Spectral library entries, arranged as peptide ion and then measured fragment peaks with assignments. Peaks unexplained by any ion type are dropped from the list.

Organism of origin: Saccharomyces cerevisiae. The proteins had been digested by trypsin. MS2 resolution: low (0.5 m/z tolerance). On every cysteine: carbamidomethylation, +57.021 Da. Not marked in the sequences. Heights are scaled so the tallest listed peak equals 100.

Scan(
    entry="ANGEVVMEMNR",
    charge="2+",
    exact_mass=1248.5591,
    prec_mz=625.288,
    ms2=[(355.16,20,"b4-NH3"),(372.18,12,"b4"),(420.24,10,"y3"),(471.26,15,"b5"),(531.27,16,"y4-H2O"),(549.29,14,"y4"),(552.32,10,"b6-H2O"),(570.33,11,"b6"),(616.31,15,"prec-H2O²⁺"),(680.32,79,"y5"),(681.32,12,"y5 M+1"),(779.39,100,"y6"),(780.39,46,"y6 M+1"),(813.46,11,"b8-NH3"),(878.46,21,"y7"),(1007.51,14,"y8")]
)
Conf.: 99%

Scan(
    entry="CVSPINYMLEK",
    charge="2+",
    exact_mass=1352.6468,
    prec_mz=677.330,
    ms2=[(232.15,100,"a2"),(347.18,23,"b3"),(389.28,18,"y3"),(444.24,15,"b4"),(504.30,21,"y8²⁺"),(520.32,24,"y4"),(547.82,72,"y9²⁺"),(668.37,36,"prec-H2O²⁺"),(671.35,14,"b6"),(683.38,22,"y5"),(797.42,26,"y6"),(1007.56,17,"y8"),(1077.58,14,"y9-NH3"),(1094.58,56,"y9"),(1095.57,15,"y9 M+1")]
)
Conf.: 99%

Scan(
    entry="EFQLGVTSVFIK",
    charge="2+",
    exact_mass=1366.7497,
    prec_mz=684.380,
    ms2=[(243.16,7,"y2-NH3"),(249.17,15,"a2"),(260.24,10,"y2"),(277.16,12,"b2"),(387.20,67,"b3-H2O"),(405.22,88,"b3"),(407.30,9,"y3"),(473.30,9,"y9-H2O²⁺"),(490.30,7,"a4"),(500.29,11,"b4-H2O"),(506.37,6,"y4"),(518.30,38,"b4"),(537.37,11,"y10-H2O²⁺"),(546.37,11,"y10²⁺"),(576.32,6,"y5-NH3"),(646.39,10,"a6"),(657.30,10,"b6-NH3"),(675.39,8,"prec-H2O²⁺"),(694.45,58,"y6"),(695.45,26,"y6 M+1"),(793.52,10,"y7"),(850.54,100,"y8"),(851.54,30,"y8 M+1"),(963.62,40,"y9"),(964.62,8,"y9 M+1")]
)
Conf.: 99%